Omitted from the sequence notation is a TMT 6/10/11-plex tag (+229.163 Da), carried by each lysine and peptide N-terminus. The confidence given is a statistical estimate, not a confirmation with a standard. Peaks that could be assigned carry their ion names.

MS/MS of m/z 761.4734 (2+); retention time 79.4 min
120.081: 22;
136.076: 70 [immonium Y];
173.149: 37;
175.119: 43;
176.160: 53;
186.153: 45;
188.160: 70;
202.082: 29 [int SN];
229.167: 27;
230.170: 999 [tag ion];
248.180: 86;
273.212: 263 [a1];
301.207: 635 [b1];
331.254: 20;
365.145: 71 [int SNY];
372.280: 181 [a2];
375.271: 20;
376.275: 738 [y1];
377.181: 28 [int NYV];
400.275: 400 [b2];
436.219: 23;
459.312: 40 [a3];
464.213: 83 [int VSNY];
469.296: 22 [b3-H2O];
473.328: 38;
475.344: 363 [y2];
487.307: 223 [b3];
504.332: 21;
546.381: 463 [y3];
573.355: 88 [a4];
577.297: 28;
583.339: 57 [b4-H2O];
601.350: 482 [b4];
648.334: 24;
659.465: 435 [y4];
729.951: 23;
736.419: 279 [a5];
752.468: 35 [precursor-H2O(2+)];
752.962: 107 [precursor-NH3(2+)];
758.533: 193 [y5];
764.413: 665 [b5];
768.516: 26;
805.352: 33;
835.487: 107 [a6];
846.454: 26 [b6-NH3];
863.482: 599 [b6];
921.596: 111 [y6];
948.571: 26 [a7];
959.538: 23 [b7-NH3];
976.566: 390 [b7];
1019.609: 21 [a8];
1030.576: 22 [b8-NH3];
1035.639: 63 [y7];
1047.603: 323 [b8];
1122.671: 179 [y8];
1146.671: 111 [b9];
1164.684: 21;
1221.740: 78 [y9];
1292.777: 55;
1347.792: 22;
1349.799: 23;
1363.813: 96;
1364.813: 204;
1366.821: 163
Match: AVSNYVLAVK (0.99)
PTMs: only the fixed ones
Chemical formula: C65[13C]8H122N14[15N]2O18
Theoretical neutral mass: 1520.9332 Da
Explained intensity: 88%
Bond coverage: 9 of 9
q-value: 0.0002
From protein: alpha-glucosidase (Mal-A4, A1Z7E8)
Position in protein: 497-506
Organism: Drosophila melanogaster
Precursor neutral mass: 1520.932 Da

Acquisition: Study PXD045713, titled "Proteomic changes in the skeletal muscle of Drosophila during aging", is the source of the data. The sample was sourced from Drosophila melanogaster. Sample conditions: run type: fraction series; strain: w1118; material: thorax (skeletal muscle), male; mixed conditions: age 1 week and 8 weeks; fraction: 8. Peptides were produced with trypsin as the protease. MS/MS on Orbitrap Fusion, fragmentation by HCD.